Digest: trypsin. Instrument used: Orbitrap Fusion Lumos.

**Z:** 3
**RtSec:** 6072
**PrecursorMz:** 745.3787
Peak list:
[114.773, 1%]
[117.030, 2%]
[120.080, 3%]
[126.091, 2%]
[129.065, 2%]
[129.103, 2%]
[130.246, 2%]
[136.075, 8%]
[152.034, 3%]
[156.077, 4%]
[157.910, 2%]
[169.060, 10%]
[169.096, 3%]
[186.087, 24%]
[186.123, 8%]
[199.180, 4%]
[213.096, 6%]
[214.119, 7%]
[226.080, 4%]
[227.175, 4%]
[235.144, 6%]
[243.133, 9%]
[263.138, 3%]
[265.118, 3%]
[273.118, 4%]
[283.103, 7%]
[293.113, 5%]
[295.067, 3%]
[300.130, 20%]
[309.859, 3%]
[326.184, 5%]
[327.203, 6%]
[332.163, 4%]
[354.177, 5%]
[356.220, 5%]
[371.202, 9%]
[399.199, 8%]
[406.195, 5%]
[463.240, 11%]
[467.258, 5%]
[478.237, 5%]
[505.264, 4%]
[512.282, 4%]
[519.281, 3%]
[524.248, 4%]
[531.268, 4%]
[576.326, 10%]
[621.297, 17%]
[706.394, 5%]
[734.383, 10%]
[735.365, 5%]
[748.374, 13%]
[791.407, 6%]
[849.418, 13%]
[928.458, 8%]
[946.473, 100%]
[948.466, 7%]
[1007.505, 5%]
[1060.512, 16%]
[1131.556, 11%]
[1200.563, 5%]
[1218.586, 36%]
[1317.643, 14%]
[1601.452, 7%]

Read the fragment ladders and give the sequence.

The uncharged mass of the precursor at m/z 745.3787 (3+) is 2233.114 Da.

Here is the y series, read from the C-terminus and starting from water plus a proton (19.018):
y1 156.077: +137.059 = H
y2 213.096: +57.019 = G
y3 326.184: +113.088 = L/I
y4 463.240: +137.056 = H
y5 576.326: +113.086 = L/I
y7 748.374: +172.048 = a gap that fits D + G (order open)
y8 849.418: +101.044 = T
y9 946.473: +97.055 = P
y10 1060.512: +114.039 = N
y11 1131.556: +71.044 = A
y12 1218.586: +87.030 = S
y13 1317.643: +99.057 = V
The last y ion falls 916.48 short of MH+, which corresponds to a gap, left open

From a start of one proton (1.007), the b ions read from the N-terminal end:
b2 186.087: +185.080 = a gap that fits A + N, or G + Q (order open)
b3 300.130: +114.043 = N
b4 399.199: +99.069 = V
b5 512.282: +113.083 = L/I

b 512.282 plus y 1317.643 differs from the neutral mass plus two protons by 405.20 = a gap, left open

Reading, N- to C-terminus: [185.080 Da]NVL[405.20 Da]VSANPT[172.048 Da]LHLGH (unresolved stretches are given as masses). Each L may be isoleucine.

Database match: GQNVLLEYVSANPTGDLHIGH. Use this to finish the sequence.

The gap of 185.080 is GQ, calculated 185.080.
The gap of 405.20 is LEY, calculated 405.190.
The gap of 172.048 is GD, calculated 172.048.
Whole peptide: calculated 2233.113 Da, measured 2233.114.

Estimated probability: 99%
Peaks accounted for:
136.075  immonium Y
156.077  y1
169.060  b2-NH3
186.087  b2
186.123  internal NV-CO
199.180  internal LL-CO
213.096  y2
214.119  internal NV
227.175  internal LL
235.144  internal YV-CO
243.133  internal LE
263.138  internal YV
265.118  internal EY-CO
273.118  internal SAN
283.103  b3-NH3
293.113  internal EY
300.130  b3
326.184  y3
327.203  internal NVL
356.220  internal LLE
371.202  a4
399.199  b4
406.195  internal LEY
463.240  y4
505.264  internal LEYV
512.282  b5
519.281  internal LLEY
576.326  y5
621.297  internal PTGDLH
748.374  y7
849.418  y8
928.458  y9-H2O
946.473  y9
1060.512  y10
1131.556  y11
1200.563  y12-H2O
1218.586  y12
1317.643  y13